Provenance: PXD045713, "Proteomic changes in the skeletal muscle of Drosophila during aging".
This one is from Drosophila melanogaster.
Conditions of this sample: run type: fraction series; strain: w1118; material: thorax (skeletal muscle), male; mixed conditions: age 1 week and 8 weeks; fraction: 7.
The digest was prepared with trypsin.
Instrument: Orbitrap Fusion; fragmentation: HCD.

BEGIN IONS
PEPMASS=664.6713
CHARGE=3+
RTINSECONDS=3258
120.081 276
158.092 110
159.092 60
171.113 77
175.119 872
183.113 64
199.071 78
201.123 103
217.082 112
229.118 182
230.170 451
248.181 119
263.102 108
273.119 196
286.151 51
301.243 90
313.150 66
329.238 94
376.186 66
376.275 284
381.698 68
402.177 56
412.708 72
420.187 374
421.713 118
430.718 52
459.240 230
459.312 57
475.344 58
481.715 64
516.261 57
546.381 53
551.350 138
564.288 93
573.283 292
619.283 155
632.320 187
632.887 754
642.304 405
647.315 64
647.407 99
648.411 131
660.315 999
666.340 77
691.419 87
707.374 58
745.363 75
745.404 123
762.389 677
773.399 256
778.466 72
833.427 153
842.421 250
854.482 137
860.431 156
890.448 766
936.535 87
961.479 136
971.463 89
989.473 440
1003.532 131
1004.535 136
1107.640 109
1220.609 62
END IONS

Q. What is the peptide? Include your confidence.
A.
1. (tmt)-GGDGGSISEIGAPTNFQR (99%)

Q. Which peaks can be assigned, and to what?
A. y1 175.119, y4 564.288, y6 762.389, y6²⁺ 381.698, y7 833.427, y8 890.448, y9 1003.532, b3 459.240, b4 516.261, b5 573.283, b6 660.315, b7 773.399, b8 860.431, b9 989.473, y1-NH3 158.092, y2-NH3 286.151, y6-NH3 745.363, b6-H2O 642.304, b8-H2O 842.421, b9-H2O 971.463, a6 632.320, a7 745.404, a9 961.479, internal-IG 171.113, internal-SI-H2O 183.113, internal-SE-H2O 199.071, internal-SI 201.123, internal-SE 217.082, internal-PTN 313.150, immonium F 120.081, intact tag 230.170, y9 13C 1004.535

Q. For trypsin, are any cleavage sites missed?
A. It has none.